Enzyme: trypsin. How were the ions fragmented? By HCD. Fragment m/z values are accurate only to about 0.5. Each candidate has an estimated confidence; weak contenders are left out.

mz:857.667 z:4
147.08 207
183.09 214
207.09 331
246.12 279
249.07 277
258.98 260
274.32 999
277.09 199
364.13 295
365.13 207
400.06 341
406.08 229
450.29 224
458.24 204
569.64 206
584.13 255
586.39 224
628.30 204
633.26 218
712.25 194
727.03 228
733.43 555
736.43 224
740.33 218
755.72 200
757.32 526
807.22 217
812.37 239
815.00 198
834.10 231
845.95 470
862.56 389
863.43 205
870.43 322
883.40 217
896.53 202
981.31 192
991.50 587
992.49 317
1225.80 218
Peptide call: (cam)-GPSTLDELFEELDKNGDGEVSFEEFQVLVK
How sure: moderate, 65%
Runners-up: anything else - very low, 35%
Measured neutral mass: 3426.639 Da
Peak labels: 147.08 y1+; 246.12 y2+; 400.06 b4+; 458.24 y4+; 586.39 y5+; 628.30 b6+; 733.43 y6+; 740.33 b7-NH3+; 757.32 b7+; 862.56 y7+; 863.43 y7+ iso1; 870.43 b8+; 991.50 y8+; 992.49 y8+ iso1